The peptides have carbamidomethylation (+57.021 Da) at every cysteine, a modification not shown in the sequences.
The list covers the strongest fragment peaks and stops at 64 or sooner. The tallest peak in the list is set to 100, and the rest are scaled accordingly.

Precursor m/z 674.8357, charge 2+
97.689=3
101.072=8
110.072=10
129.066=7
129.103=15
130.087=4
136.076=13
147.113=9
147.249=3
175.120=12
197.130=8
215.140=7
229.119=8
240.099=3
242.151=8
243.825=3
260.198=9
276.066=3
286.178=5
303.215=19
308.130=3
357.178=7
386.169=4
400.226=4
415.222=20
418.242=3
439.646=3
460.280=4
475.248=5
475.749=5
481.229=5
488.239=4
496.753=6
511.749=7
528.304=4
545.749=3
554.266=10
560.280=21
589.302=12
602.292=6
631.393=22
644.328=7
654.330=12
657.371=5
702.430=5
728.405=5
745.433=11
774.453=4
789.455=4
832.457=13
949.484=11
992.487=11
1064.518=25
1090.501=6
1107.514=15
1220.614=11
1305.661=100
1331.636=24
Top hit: GALDCSGVK[Carbamyl]DRK [fairly high, 85%] or something unlisted [very low, 15%]
Modifications: carbamylation on K9 | Monoisotopic mass: 1347.6565 Da | Precursor error: +0.3 ppm | Matched intensity: 32% | Cleavages seen: 8 of 11 | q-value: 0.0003 | Source protein: Small ribosomal subunit protein uS12 (rpsL, A0A0M2G5R4) | Residues: 100-111 | Measured neutral mass: 1347.657 Da | Stretches of unproven order: G1-A2, G7-K9
Ion assignments:
97.689=3 "unknown"
101.072=8 "a2"
110.072=10 "unknown"
129.066=7 "b2"
129.103=15 "y1-H2O"
130.087=4 "y1-NH3"
136.076=13 "unknown"
147.113=9 "y1"
147.249=3 "unknown"
175.120=12 "unknown"
197.130=8 "unknown"
215.140=7 "unknown"
229.119=8 "unknown"
240.099=3 "unknown"
242.151=8 "b3"
243.825=3 "unknown"
260.198=9 "unknown"
276.066=3 "unknown"
286.178=5 "unknown"
303.215=19 "y2"
308.130=3 "unknown"
357.178=7 "b4"
386.169=4 "unknown"
400.226=4 "y3-H2O"
415.222=20 "unknown"
418.242=3 "y3"
439.646=3 "unknown"
460.280=4 "unknown"
475.248=5 "unknown"
475.749=5 "unknown"
481.229=5 "unknown"
488.239=4 "y8-NH3++"
496.753=6 "y8++"
511.749=7 "unknown"
528.304=4 "unknown"
545.749=3 "y9-NH3++"
554.266=10 "y9++"
560.280=21 "unknown"
589.302=12 "unknown"
602.292=6 "y10-NH3++"
631.393=22 "unknown"
644.328=7 "unknown"
654.330=12 "unknown"
657.371=5 "unknown"
702.430=5 "unknown"
728.405=5 "y6-NH3"
745.433=11 "y6"
774.453=4 "unknown"
789.455=4 "unknown"
832.457=13 "y7"
949.484=11 "unknown"
992.487=11 "y8"
1064.518=25 "unknown"
1090.501=6 "y9-NH3"
1107.514=15 "y9"
1220.614=11 "y10"
1305.661=100 "unknown"
1331.636=24 "unknown"

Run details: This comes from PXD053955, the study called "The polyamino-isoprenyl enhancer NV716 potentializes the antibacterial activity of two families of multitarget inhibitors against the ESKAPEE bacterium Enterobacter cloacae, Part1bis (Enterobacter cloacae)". The sample material stems from Enterobacter cloacae. Sample details: strain: ATCC 23355; material: cell lysate; extract: streptavidin enrichment of click-labelled proteins. For digestion, trypsin was used. Measurements were performed with Q Exactive Plus as the instrument. Charge deconvolution was applied to those fragments whose charge was readable.